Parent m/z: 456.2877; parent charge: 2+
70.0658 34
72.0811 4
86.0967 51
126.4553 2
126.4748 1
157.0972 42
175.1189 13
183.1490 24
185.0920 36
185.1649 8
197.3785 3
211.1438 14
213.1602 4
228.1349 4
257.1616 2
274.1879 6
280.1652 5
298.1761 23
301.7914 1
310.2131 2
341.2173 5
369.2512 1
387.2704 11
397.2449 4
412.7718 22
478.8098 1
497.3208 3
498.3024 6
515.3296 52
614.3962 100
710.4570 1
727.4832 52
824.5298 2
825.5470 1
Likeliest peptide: SPIVQLVR
Conf.: 99%
Runners-up: none
Modifications: none
Formula: C41H74N12O11
Mass error: +0.9 ppm
Intensity explained: 98%
Cleavages seen: 7 of 7
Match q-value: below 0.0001
Protein: Ornithine aminotransferase (SMACR_02234, A0A8S8ZBE3)
Position in protein: 367-374
Organism: Sordaria macrospora
Order not shown by the fragments: none
Annotated peaks:
m/z 614.3962: y5
m/z 727.4832: y6
m/z 515.3296: y4
m/z 86.0967: imm L/I
m/z 157.0972: a2
m/z 185.0920: b2
m/z 70.0658: imm P
m/z 183.1490: int. PI-CO
m/z 298.1761: b3
m/z 412.7718: y7²⁺
m/z 211.1438: int. PI
m/z 175.1189: y1
m/z 387.2704: y3
m/z 185.1649: int. IV-CO
m/z 498.3024: y4-NH3
m/z 274.1879: y2
m/z 280.1652: b3-H2O
m/z 341.2173: int. IVQ
m/z 72.0811: imm V
m/z 213.1602: int. IV
m/z 228.1349: int. VQ
m/z 397.2449: b4
m/z 497.3208: y4-H2O
m/z 824.5298: y7
m/z 310.2131: int. PIV
m/z 257.1616: y2-NH3
m/z 369.2512: a4
m/z 710.4570: y6-NH3

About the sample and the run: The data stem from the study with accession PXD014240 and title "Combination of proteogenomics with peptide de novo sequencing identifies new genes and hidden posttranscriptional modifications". The sample was taken from Sordaria macrospora. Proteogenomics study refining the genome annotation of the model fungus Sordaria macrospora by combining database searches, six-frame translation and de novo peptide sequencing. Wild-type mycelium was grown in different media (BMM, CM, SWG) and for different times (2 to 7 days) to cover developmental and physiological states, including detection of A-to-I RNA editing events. Conditions of this sample: strain: R19027 (wild type); genotype: wild type; genome: PRJNA391581; material: mycelium; time: 7 days; medium: BMM liquid medium; method: trypsin digestion, pH 8. Enzymatic digestion was performed using trypsin.